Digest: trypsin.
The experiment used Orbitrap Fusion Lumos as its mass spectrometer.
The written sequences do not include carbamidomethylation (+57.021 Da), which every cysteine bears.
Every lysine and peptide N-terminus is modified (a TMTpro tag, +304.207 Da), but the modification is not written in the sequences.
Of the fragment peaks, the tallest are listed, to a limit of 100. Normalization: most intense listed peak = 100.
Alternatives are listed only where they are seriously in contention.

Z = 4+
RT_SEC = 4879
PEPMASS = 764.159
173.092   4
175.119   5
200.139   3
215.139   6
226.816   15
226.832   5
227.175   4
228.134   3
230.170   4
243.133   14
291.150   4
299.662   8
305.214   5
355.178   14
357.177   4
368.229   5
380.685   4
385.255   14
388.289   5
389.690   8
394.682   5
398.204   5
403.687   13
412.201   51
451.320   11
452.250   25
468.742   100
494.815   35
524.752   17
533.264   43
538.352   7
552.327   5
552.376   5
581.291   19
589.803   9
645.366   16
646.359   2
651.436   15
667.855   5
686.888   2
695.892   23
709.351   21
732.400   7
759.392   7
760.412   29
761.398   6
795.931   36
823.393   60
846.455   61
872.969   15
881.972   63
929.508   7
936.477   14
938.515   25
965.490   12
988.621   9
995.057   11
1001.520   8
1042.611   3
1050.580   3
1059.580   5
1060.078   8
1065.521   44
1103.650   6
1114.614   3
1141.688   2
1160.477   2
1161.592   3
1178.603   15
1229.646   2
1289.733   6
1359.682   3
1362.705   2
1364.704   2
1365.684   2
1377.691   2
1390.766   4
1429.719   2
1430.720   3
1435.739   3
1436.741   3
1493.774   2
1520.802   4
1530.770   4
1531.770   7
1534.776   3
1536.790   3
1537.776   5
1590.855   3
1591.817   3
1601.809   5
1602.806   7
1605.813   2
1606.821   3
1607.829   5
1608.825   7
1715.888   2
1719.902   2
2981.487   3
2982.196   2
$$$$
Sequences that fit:
  M(ox)EQNLELLATAETWDNGKPIR (prob. 99%)
Elemental formula: C121[13C]14H219N31[15N]4O42S
Explained intensity: 57%
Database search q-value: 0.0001
Neutral mass: 3052.607 Da
Stretches of unproven order: N16-K18, P19-I20
Peak annotations: 173.092 int. AT; 175.119 y(1); 200.139 int. NL-CO; 215.139 int. LE-CO; 227.175 int. LL; 228.134 int. NL; 243.133 int. LE; 305.214 cleaved tag; 357.177 int. NLE; 368.229 y(3)-NH3; 385.255 y(3); 452.250 b(1); 494.815 y(6)^2+; 552.327 y(7)^2+; 581.291 b(2); 645.366 y(8)^2+; 686.888 y(9)-H2O^2+; 695.892 y(9)^2+; 709.351 b(3); 759.392 b(4)-CH4SO; 760.412 y(10)^2+; 795.931 y(11)^2+; 823.393 b(4); 846.455 y(12)^2+; 872.969 y(13)-H2O^2+; 881.972 y(13)^2+; 929.508 y(14)-H2O^2+; 936.477 b(5); 938.515 y(14)^2+; 988.621 y(6); 995.057 y(15)^2+; 1001.520 b(6)-CH4SO; 1050.580 y(16)-H2O^2+; 1059.580 y(16)^2+; 1060.078 y(16)^2+ isotope; 1065.521 b(6); 1103.650 y(7); 1178.603 b(7); 1289.733 y(8); 1390.766 y(9); 1590.855 y(11)